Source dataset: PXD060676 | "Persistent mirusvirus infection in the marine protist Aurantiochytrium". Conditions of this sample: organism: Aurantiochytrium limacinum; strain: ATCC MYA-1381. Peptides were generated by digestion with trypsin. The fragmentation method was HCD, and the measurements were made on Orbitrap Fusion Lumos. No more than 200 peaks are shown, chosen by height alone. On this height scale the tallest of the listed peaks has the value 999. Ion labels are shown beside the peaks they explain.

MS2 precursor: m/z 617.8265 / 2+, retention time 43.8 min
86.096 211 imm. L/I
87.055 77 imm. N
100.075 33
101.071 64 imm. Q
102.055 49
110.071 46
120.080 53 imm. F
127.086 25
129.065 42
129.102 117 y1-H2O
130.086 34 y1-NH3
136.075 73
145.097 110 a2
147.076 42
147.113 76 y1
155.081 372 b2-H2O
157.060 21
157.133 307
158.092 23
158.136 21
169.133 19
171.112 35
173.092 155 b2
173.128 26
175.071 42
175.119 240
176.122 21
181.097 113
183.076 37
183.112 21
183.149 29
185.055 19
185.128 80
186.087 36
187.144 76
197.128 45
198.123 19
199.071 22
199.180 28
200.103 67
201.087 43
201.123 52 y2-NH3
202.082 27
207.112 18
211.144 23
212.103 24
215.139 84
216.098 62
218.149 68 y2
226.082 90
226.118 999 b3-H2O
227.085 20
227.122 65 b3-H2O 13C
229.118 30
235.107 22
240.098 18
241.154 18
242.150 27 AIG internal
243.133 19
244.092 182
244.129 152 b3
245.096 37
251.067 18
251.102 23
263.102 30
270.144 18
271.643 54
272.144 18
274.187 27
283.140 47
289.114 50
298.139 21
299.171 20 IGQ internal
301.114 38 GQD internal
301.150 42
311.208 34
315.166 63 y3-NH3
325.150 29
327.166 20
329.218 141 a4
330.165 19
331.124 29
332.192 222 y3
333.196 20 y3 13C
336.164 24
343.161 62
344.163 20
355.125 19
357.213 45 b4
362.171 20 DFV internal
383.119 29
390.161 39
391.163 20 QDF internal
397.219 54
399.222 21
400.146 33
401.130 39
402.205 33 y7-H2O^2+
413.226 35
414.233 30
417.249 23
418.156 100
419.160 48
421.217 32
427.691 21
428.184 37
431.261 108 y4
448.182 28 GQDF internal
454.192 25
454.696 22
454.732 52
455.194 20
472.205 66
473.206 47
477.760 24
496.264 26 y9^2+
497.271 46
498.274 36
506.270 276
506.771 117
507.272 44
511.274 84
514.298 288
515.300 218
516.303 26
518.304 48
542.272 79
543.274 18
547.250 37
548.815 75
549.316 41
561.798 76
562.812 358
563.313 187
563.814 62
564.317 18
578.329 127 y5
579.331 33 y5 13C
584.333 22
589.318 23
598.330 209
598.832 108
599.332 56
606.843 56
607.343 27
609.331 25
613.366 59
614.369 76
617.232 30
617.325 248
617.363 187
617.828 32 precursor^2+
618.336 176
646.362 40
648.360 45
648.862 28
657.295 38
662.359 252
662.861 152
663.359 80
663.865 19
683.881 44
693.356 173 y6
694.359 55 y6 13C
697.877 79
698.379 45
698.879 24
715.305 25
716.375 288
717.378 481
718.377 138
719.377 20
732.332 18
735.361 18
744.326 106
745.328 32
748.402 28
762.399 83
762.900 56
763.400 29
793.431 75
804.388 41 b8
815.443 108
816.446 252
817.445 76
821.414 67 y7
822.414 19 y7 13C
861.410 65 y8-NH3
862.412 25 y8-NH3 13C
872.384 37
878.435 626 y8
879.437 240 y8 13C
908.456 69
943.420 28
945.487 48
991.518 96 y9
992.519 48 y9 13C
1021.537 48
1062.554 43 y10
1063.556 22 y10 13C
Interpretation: ATAIGQDFVNAK
Certainty: 99%
Modifications: none | Elemental formula: C54H87N15O18 | Intensity explained: 34% | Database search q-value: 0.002